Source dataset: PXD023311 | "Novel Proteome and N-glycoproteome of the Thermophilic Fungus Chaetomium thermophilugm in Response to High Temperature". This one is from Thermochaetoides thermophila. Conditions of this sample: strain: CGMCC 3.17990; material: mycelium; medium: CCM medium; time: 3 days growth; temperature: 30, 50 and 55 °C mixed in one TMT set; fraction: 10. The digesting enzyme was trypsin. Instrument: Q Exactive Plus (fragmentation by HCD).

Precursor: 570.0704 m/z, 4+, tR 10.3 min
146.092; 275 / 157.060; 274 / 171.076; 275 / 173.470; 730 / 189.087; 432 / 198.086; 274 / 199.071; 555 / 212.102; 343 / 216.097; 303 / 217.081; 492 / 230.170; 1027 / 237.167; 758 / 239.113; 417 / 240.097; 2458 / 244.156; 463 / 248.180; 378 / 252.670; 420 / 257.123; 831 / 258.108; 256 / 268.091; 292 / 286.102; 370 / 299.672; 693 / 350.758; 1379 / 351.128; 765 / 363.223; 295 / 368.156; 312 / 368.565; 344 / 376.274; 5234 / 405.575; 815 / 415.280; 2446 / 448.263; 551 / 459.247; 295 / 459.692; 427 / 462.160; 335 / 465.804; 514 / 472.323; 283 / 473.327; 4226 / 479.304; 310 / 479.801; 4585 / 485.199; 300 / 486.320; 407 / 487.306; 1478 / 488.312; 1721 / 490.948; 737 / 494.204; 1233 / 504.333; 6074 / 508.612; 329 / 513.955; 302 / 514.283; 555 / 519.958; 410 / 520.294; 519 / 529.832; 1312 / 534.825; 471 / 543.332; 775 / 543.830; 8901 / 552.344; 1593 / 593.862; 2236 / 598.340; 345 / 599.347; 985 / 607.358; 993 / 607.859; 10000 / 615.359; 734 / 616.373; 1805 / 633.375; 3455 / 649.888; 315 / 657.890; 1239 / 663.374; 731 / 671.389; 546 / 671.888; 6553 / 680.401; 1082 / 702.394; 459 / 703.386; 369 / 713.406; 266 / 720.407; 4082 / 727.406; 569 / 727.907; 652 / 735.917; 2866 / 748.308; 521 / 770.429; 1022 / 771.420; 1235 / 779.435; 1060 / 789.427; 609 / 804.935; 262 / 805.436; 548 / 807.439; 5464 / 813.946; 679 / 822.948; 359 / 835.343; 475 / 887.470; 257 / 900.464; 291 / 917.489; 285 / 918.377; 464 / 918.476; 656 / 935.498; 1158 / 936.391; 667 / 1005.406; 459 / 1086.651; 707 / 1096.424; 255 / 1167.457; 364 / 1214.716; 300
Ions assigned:
- 376.274: y1
- 504.333: y2
- 252.670: y2(2+)
- 633.375: y3
- 720.407: y4
- 807.439: y5
- 935.498: y6
- 350.758: b2(2+)
- 415.280: b3(2+)
- 479.801: b4(2+)
- 1086.651: b5
- 543.830: b5(2+)
- 1214.716: b6
- 607.859: b6(2+)
- 671.888: b7(2+)
- 735.917: b8(2+)
- 779.435: b9(2+)
- 822.948: b10(2+)
- 887.470: b11(2+)
- 486.320: y2-18
- 487.306: y2-17
- 244.156: y2-17(2+)
- 615.359: y3-18
- 702.394: y4-18
- 703.386: y4-17
- 789.427: y5-18
- 917.489: y6-18
- 918.476: y6-17
- 459.247: y6-18(2+)
- 534.825: b5-18(2+)
- 599.347: b6-17(2+)
- 663.374: b7-17(2+)
- 727.406: b8-17(2+)
- 770.429: b9-18(2+)
- 813.946: b10-18(2+)
- 189.087: internal SE-28
- 198.086: internal QS-18
- 199.071: internal SE-18
- 216.097: internal QS
- 217.081: internal SE
- 240.097: internal EQ-18
- 257.123: internal QQ
- 258.108: internal EQ
- 230.170: tag ion
- 727.907: b8-17(2+)+i
Possible peptides:
- [TMT6plex]-K[TMT6plex]LEEQQQQSSEQK[TMT6plex]	very high
Elemental formula: C88[13C]12H168N23[15N]3O33; Calculated monoisotopic mass: 2276.2581 Da; Precursor mass error: -2.4 ppm; Protein's organism: Chaetomium thermophilum; Neutral mass: 2276.252 Da